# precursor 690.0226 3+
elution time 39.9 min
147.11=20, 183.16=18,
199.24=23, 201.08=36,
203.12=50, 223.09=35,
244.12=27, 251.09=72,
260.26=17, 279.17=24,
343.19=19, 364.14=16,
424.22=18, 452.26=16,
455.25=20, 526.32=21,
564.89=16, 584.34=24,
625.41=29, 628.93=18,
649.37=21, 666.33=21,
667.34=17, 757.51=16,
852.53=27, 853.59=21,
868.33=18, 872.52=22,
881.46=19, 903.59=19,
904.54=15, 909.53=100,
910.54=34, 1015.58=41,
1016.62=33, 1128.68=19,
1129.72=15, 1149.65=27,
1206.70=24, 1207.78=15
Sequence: FMPGTLTNPSLPYYIEPK (prob. 90%)
Elemental formula: C98H146N20O27S
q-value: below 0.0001
Protein match: Small ribosomal subunit protein uS2 (rps2, A9A428)
Residues: 98-115
Measured neutral mass: 2067.046 Da
Labelled peaks:
y7+: 909.53
a2+: 251.09
y7+ 13C: 910.54
y2+: 244.12
b2+: 279.17
y10+: 1206.70
y5+: 649.37
y1+: 147.11
y7++: 455.25
b12++: 628.93
y10+ 13C: 1207.78

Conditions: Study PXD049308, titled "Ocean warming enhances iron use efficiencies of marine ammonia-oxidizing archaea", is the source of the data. Derived from Nitrosopumilus maritimus SCM1. Recorded for this sample: strain: SCM1; material: whole cells; medium: trace metal clean medium with 1 mM ammonia. The digest was prepared with trypsin. The spectra were recorded on Orbitrap Fusion. Fragments were measured at unit resolution, so match them within 0.5 m/z.